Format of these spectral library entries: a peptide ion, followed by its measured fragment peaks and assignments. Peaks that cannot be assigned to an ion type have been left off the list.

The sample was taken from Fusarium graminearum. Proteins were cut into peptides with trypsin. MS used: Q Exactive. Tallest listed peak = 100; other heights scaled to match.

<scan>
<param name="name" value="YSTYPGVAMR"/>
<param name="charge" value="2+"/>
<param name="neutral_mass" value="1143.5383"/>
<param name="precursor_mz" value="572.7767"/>
<mz_array>136.076 155.082 175.120 223.108 233.093 251.103 254.151 315.673 325.188 334.140 352.150 377.197 438.724 456.227 533.289 613.312 630.341 793.405 894.453 981.482</mz_array>
<intensity_array>63 4 7 15 11 8 5 21 5 30 3 4 2 2 9 6 100 16 19 13</intensity_array>
<label>"immonium Y" "internal-PG" "y1" "a2" "b2-H2O" "b2" "internal-PGV" "y6++" "internal-PGVA" "b3-H2O" "b3" "y3" "y8-H2O++" "internal-PGVAM" "y5" "y6-NH3" "y6" "y7" "y8" "y9"</label>
</scan>
P(correct): 0.99